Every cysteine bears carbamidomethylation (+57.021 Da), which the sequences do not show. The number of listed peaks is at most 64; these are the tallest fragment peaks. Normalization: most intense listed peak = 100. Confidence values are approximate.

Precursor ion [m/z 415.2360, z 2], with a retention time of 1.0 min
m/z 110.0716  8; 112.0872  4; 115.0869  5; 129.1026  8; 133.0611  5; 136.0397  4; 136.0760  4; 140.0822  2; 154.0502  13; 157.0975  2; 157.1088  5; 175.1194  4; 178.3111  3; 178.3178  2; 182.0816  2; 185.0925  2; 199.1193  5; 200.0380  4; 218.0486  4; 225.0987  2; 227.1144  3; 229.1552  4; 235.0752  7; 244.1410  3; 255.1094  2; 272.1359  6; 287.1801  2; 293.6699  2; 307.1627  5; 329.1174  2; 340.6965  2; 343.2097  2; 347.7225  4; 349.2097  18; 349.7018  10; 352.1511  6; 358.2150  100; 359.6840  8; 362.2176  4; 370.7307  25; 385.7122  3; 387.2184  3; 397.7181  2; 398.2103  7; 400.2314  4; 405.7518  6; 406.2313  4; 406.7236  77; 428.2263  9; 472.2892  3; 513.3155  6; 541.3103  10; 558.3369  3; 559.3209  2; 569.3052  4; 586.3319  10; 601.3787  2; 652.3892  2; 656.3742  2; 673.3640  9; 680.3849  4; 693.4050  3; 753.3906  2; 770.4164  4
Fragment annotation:
  133.0611 y1 +N
  586.3319 y5
  293.6699 y5^2
  673.3640 y6 +S
  244.1410 b2 +RS
  428.2263 b4 +PS
  541.3103 b5 +I
  349.2097 b6^2 +R
  272.1359 y2-NH3
  569.3052 y5-NH3
  227.1144 b2-NH3
  680.3849 b6-NH3
  340.6965 b6-NH3^2
  400.2314 a4
  513.3155 a5
  406.2313 precursor-H2O^2
  406.7236 precursor-NH3^2
  112.0872 immonium R-NH3
Top candidate: RSPSIRN - 0.99
Mods: none
Formula: C33H60N14O11
Bond coverage: 5 of 6
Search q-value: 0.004
Protein match: Collagen alpha-1(VI) chain (COL6A1, P12109)
Location: 677-683
Species: Homo sapiens
Observed mass: 828.457 Da
Termini: one end was not made by the enzyme
Stretches of unproven order: P3-S4

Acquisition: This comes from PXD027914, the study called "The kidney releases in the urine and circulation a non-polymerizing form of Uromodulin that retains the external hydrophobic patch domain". The sample derives from Homo sapiens. Sample details: method: Orbitrap Fusion Lumos, chymotrypsin digest, EThcD. Proteins were subjected to digestion with chymotrypsin. Peptide fragmentation: HCD.